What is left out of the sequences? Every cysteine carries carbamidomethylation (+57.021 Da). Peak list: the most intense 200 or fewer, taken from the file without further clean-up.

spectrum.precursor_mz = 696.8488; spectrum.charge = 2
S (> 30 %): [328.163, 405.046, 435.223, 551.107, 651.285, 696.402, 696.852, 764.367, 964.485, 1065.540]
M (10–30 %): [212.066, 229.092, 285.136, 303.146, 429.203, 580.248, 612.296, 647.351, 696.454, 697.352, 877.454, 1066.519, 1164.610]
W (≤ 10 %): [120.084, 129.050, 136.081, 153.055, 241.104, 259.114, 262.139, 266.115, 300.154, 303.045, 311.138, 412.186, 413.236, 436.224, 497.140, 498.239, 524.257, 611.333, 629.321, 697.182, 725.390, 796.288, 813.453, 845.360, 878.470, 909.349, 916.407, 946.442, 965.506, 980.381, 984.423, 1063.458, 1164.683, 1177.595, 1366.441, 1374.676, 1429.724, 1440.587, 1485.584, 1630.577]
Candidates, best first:
* NNVTSIIAGCTSR: firm, 99%
Monoisotopic mass: 1391.6827 Da
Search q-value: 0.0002
Measured neutral mass: 1391.683 Da
Annotation:
* 212.07 = b2-17
* 229.09 = b2
* 311.14 = b3-17
* 328.16 = b3
* 412.19 = b4-17
* 429.20 = b4
* 524.26 = y10-18(2+)
* 580.25 = y5
* 612.30 = b6-17
* 629.32 = b6
* 651.29 = y6
* 725.39 = b7-17
* 764.37 = y7
* 813.45 = b8
* 877.45 = y8
* 964.49 = y9
* 1065.54 = y10
* 1164.61 = y11

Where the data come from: In terms of species, the sample is from Arabidopsis thaliana. Protease for the digest: trypsin. The instrument in this experiment was TripleTOF 5600.